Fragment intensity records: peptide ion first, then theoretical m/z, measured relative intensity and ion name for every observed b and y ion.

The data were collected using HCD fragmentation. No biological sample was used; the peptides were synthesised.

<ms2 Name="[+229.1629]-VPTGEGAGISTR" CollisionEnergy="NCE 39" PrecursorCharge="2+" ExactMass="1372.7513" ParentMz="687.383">
<MZ>329.239 1045.527 175.119 661.363 898.483 847.427 948.474 276.167 363.199 523.267 533.304 770.425 713.403 527.339 584.361 604.341 841.462 1011.567 426.291 476.283 790.405</MZ>
<h>100 65 20 17 8 7 6 4 4 4 4 4 3 2 2 2 2 2 1 1 1</h>
<annotation>"b1+" "y11+" "y1+" "y7+" "b8+" "y9+" "y10+" "y2+" "y3+" "y11++" "y5+" "b6+" "b5+" "b3+" "b4+" "y6+" "b7+" "b9+" "b2+" "y4+" "y8+"</annotation>
</ms2>

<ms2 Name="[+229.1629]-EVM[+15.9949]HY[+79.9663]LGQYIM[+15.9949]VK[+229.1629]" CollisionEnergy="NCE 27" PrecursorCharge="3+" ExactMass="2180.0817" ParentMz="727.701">
<MZ>723.820 642.288 622.380 780.362 376.276 493.206 735.464 549.748 475.344 853.880 898.527 578.259 1083.607 368.235 371.691 449.767 903.414 311.693 513.796 605.317 742.376 1026.586 1196.691 598.849 1155.511 542.307 720.364</MZ>
<h>100 78 62 47 44 44 42 41 28 24 21 20 15 10 9 8 8 5 5 5 5 5 5 4 4 3 3</h>
<annotation>"b9++" "b8++" "y3+" "b10++" "y1+" "b5++" "y4+" "b6++" "y2+" "b11++" "y5+" "b7++" "y7+" "y4++" "b4++" "y5++" "b12++" "y3++" "y6++" "b3+" "b4+" "y6+" "y8+" "y8++" "b7+" "y7++" "y9++"</annotation>
</ms2>

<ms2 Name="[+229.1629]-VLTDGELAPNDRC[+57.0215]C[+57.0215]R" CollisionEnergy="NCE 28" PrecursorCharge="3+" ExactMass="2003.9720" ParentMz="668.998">
<MZ>844.461 674.298 326.144 658.397 329.239 581.266 715.419 175.119 838.878 442.323 957.545 1028.583 489.206 495.180 543.370 915.937 524.724 335.150 651.281 383.658 731.812 977.404 1354.705</MZ>
<h>100 77 61 53 40 34 32 30 25 23 21 18 17 14 13 12 8 7 7 5 5 4 4</h>
<annotation>"b6+" "y11++" "y4++" "b4+" "b1+" "y9++" "b5+" "y1+" "y14++" "b2+" "b7+" "b8+" "y7++" "y3+" "b3+" "b14++" "y8++" "y2+" "y4+" "y5++" "y12++" "y7+" "b11+"</annotation>
</ms2>

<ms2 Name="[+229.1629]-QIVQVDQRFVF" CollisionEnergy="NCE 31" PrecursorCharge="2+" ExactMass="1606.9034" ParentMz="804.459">
<MZ>696.383 912.535 358.229 721.919 598.851 471.313 570.381 698.440 672.385 1137.605 1250.689 797.508 1038.537 811.410 910.478 1040.594 265.155 568.324</MZ>
<h>100 77 31 28 24 23 20 14 13 13 12 11 9 5 4 3 2 2</h>
<annotation>"y5+" "b6+" "b1+" "b10++" "b8++" "b2+" "b3+" "b4+" "b9++" "y9+" "y10+" "b5+" "y8+" "y6+" "y7+" "b7+" "y2+" "y4+"</annotation>
</ms2>

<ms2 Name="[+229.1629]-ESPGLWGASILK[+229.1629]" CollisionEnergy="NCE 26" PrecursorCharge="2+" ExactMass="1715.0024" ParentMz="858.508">
<MZ>446.245 376.276 1270.772 817.534 359.213 899.482 489.360 713.403 1003.614 1340.741 1357.804 689.476 679.406 1227.657 635.890 1027.541 602.444 1114.573 760.513 956.504 600.319 1116.698 1173.719</MZ>
<h>100 75 72 71 66 53 50 50 46 41 41 29 28 26 25 17 16 14 13 11 6 5 5</h>
<annotation>"b2+" "y1+" "y10+" "y6+" "b1+" "b6+" "y2+" "b5+" "y7+" "b11+" "y11+" "y4+" "y11++" "b10+" "y10++" "b8+" "y3+" "b9+" "y5+" "b7+" "b4+" "y8+" "y9+"</annotation>
</ms2>